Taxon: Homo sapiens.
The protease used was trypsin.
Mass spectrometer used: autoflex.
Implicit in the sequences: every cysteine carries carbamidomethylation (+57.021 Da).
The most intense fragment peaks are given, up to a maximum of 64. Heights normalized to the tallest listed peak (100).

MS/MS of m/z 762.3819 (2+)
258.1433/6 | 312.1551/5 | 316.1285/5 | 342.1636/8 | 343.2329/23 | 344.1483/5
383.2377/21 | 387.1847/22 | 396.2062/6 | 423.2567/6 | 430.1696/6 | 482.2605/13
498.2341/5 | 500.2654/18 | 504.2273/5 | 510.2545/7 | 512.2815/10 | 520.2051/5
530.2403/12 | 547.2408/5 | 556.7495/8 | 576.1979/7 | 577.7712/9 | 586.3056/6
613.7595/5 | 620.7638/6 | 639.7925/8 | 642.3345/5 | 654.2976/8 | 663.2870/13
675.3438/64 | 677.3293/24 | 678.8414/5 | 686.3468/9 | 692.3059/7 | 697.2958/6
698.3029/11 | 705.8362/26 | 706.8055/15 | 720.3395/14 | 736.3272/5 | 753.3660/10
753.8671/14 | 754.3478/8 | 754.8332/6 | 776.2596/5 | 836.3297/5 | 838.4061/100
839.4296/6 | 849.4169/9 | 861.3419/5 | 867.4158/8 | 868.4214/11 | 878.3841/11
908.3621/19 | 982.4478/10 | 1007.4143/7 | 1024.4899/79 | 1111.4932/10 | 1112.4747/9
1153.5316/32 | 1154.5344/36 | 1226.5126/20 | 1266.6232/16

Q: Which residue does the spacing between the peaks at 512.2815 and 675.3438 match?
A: That is a gap of 163.0623, so it matches tyrosine (Y) (residue mass 163.0633).

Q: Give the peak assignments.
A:
ion	m/z
b_3	258.14
EW internal	316.13
y_3	383.24
GSLE internal	387.18
YEH internal	430.17
b_5-H2O	482.26
b_5	500.27
y_7-NH3^2	504.23
y_4	512.28
b_10^2	639.79
y_5	675.34
y_10^2	677.33
b_6	686.35
y_11^2	705.84
precursor-H2O^2	753.37
precursor-NH3^2	753.87
y_6	838.41
b_7	849.42
y_7	1024.49
y_8	1153.53
y_8 iso1	1154.53
y_9	1266.62

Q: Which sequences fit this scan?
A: IGSLEWYYEHVK (99%)
Looks chimeric with: LSVDEDFCHYLK [z=2] - y_3 423.26, y_6 867.42, y_7 982.45, y_9 1226.51